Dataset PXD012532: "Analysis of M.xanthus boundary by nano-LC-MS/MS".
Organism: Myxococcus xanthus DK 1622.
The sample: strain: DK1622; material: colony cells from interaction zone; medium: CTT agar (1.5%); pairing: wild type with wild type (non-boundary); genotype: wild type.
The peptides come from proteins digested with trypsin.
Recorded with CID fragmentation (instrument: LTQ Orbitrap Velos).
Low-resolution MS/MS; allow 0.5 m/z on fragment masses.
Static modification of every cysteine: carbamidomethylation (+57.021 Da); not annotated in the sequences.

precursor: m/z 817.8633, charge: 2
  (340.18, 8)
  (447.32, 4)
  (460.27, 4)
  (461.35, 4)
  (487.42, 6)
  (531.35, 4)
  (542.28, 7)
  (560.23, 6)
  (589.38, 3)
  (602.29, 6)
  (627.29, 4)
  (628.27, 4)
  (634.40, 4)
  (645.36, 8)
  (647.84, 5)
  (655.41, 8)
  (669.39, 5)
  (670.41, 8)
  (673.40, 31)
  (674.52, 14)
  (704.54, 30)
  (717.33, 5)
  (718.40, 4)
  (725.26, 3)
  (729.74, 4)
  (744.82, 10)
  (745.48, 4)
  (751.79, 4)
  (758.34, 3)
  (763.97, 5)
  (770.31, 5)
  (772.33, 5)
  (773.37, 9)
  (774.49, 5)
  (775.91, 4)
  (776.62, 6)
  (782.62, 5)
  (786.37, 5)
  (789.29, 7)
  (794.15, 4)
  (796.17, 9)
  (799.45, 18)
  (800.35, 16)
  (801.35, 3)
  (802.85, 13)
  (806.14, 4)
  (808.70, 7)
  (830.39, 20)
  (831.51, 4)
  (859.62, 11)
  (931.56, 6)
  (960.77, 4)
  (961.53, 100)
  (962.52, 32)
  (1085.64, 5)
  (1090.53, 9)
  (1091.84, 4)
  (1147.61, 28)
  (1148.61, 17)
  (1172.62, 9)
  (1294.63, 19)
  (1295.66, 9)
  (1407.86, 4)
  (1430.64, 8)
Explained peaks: 447.32 = y3, 859.62 = y7, 1085.64 = y9, 1172.62 = y10, 1430.64 = b13, 758.34 = b7-H2O
Likeliest peptide: FADESPEPSLDELW
Assignment confidence: 70%